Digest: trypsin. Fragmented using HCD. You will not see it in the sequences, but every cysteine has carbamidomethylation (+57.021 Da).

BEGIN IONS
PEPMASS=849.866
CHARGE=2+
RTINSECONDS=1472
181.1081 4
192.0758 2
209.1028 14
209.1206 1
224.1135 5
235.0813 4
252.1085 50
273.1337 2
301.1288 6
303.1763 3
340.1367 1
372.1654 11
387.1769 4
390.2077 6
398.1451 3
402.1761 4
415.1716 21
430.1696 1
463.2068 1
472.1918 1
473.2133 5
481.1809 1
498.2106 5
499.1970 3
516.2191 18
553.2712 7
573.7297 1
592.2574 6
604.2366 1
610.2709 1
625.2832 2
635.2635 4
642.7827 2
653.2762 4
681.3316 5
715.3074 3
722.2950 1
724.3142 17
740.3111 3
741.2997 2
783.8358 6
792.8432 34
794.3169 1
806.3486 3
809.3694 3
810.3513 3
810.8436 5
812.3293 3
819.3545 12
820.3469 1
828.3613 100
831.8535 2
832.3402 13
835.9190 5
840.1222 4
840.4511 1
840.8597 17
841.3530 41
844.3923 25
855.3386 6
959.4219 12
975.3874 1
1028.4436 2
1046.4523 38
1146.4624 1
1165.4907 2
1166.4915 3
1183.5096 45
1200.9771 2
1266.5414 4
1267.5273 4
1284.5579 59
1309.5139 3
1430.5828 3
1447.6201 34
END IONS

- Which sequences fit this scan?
  (+43.01)-AHYTHSDYQYSQR
Estimated probability: 99%

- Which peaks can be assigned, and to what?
  303.1763 -> y2 +QR, 390.2077 -> y3 +S, 553.2712 -> y4 +Y, 681.3316 -> y5 +Q, 844.3923 -> y6 +Y, 959.4219 -> y7 +D, 1046.4523 -> y8 +S, 1183.5096 -> y9 +H, 592.2574 -> y9++, 1284.5579 -> y10 +T, 642.7827 -> y10++, 1447.6201 -> y11 +Y, 724.3142 -> y11++, 792.8432 -> y12++ +H, 252.1085 -> b2 +(+43.01)-AH, 415.1716 -> b3 +Y, 516.2191 -> b4 +T, 653.2762 -> b5 +H, 740.3111 -> b6 +S, 855.3386 -> b7 +D, 1146.4624 -> b9 +YQ, 573.7297 -> b9++, 1309.5139 -> b10 +Y, 1028.4436 -> y8-H2O, 1165.4907 -> y9-H2O, 1166.4915 -> y9-NH3, 1266.5414 -> y10-H2O, 1267.5273 -> y10-NH3, 1430.5828 -> y11-NH3, 715.3074 -> y11-H2O++, 783.8358 -> y12-H2O++, 498.2106 -> b4-H2O, 635.2635 -> b5-H2O, 722.2950 -> b6-H2O, 224.1135 -> a2, 387.1769 -> a3, 625.2832 -> a5, 840.8597 -> prec-H2O++, 841.3530 -> prec-NH3++, 273.1337 -> internal HY-CO, 301.1288 -> internal HY, 402.1761 -> internal HYT

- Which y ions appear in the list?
  y2, y3, y4, y5, y6, y7, y8, y9, y10, y11 and y12.

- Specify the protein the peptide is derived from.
  Plakophilin-2 (PKP2, Q99959), residues 159 to 171.